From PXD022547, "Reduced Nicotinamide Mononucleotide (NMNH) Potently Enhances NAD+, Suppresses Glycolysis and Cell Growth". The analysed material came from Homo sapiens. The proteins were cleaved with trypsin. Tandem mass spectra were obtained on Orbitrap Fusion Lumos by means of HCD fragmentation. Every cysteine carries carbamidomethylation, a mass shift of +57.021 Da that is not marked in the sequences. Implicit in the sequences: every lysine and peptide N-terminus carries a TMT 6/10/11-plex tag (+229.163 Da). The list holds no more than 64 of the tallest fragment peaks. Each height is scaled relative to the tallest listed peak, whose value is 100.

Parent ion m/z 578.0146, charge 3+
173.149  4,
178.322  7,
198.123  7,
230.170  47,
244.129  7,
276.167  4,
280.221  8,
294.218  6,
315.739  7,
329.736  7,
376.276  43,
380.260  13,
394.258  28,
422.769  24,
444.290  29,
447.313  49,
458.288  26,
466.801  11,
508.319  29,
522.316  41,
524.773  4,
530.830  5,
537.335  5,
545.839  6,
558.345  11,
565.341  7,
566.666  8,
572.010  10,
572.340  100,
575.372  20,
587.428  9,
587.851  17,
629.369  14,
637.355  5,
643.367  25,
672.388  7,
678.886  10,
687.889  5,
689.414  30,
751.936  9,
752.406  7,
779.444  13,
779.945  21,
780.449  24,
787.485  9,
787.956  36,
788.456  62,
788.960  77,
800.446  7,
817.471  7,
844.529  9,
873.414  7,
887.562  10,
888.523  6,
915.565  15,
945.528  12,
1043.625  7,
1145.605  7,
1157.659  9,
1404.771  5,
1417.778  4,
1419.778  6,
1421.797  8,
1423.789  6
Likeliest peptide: KAEGAQNQAK
Probability correct: 0.99
Could also be: none in contention
Mods: only the fixed ones
Molecular formula: C66[13C]12H133N18[15N]3O22
Calculated mass: 1731.0248 Da
Error: -1.6 ppm
Bond coverage: 9 of 9
Protein: Ribosome-binding protein 1 (RRBP1, Q9P2E9)
Ion assignments:
y1+ 376.276
y2+ 447.313
y3+ 575.372
y4+ 689.414
y5+ 817.471
y7+ 945.528
y9+ 1145.605
b1+ 587.428
b1++ 294.218
b2++ 329.736
b3++ 394.258
b4+ 844.529
b4++ 422.769
b5+ 915.565
b5++ 458.288
b6+ 1043.625
b6++ 522.316
b7+ 1157.659
b8++ 643.367
b9++ 678.886
y3-NH3+ 558.345
y4-NH3+ 672.388
y5-NH3+ 800.446
p-H2O+++ 572.010
p-NH3+++ 572.340
intact tag 230.170